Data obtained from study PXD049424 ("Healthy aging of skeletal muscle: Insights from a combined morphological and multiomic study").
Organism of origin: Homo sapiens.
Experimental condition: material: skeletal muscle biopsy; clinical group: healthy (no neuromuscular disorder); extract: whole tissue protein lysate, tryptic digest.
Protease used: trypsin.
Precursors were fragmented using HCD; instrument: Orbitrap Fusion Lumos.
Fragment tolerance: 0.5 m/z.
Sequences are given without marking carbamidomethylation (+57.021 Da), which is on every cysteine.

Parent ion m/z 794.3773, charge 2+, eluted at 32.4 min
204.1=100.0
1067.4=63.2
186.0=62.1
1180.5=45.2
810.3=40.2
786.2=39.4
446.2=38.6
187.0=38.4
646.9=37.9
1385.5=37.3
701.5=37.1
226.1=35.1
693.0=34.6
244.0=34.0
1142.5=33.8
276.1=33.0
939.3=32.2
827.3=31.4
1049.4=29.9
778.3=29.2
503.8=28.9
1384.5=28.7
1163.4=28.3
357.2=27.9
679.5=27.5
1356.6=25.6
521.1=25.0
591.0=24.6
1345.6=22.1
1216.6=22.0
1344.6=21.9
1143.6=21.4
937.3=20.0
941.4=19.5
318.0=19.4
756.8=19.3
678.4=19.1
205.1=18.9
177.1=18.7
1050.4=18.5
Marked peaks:
- 186.0: y_2-H2O
- 204.1: y_2
- 226.1: b_2-H2O
- 244.0: b_2
- 357.2: b_3-H2O
- 446.2: b_4
- 521.1: y_5
- 591.0: b_10++
- 693.0: b_12++
- 756.8: b_13++
- 778.3: y_7
- 786.2: prec-NH3++
- 810.3: b_7
- 941.4: y_8
- 1049.4: b_9-H2O
- 1067.4: b_9
- 1142.5: y_10
- 1143.6: y_10 13C
- 1163.4: b_10-NH3
- 1180.5: b_10
- 1344.6: y_12
- 1345.6: y_12 13C
- 1356.6: a_12
- 1384.5: b_12
Candidate: KDMASNYKELGFQG (prob. 0.99)
Monoisotopic mass: 1586.7399 Da | Error: +0.1 ppm | Intensity explained: 66% | Protein: Myoglobin (MB, P02144) | Position in protein: 141-154 | Species: Homo sapiens | Residues the ladder does not order: K1-D2, M3-A4, S5-N6, K8-E9, G11-F12